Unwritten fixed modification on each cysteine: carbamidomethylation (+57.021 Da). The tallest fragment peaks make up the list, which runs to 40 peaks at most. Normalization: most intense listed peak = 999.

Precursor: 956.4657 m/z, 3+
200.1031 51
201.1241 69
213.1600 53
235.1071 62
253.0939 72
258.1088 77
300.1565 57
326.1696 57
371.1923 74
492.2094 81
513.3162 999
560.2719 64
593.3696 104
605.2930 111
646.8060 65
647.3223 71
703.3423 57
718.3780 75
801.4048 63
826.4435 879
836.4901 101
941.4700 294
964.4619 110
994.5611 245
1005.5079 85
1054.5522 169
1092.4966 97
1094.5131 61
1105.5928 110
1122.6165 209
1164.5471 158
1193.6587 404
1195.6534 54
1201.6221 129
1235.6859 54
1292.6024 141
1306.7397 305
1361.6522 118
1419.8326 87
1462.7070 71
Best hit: VTDEKDLYEAQLTCFLDPTDPGIAR - 99%
Modifications: only the fixed ones
Formula: C125H195N31O44S
Monoisotopic mass: 2866.3695 Da
Error: +2.0 ppm
Bond coverage: 12 of 24
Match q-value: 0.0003
Protein: Respiratory nitrate reductase 1 beta chain (narH, A0ABY3YUB2)
Precursor neutral mass: 2866.375 Da
Peak annotations:
200.1031 → int AQ
201.1241 → b2
326.1696 → int LDP
492.2094 → int YEAQ
513.3162 → y5
646.8060 → b11^2+
703.3423 → b12^2+
801.4048 → b7
826.4435 → y8
941.4700 → y9
964.4619 → b8
1054.5522 → y10
1164.5471 → b10
1201.6221 → y11
1292.6024 → b11
1361.6522 → y12
1462.7070 → y13

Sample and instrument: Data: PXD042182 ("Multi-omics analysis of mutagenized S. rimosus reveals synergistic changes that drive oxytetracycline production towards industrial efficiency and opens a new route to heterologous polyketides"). The sample was taken from Streptomyces rimosus subsp. rimosus. Multi-omics comparison of wild-type Streptomyces rimosus with a classical-mutagenesis oxytetracycline hyperproducer, and a derivative in which the oxytetracycline cluster was deleted, grown in mannitol minimal medium. Label-free proteomes were taken during the oxytetracycline production phase (24 h) in biological triplicates. The runs here are MaxQuant peak-list partitions that each contain spectra from all samples. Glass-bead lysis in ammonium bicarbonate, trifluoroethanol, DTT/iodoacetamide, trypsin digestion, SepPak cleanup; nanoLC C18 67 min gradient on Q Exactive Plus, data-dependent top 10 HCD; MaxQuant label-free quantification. Protease: trypsin. Fragment m/z values are singly charged equivalents where a charge could be assigned, and as recorded otherwise.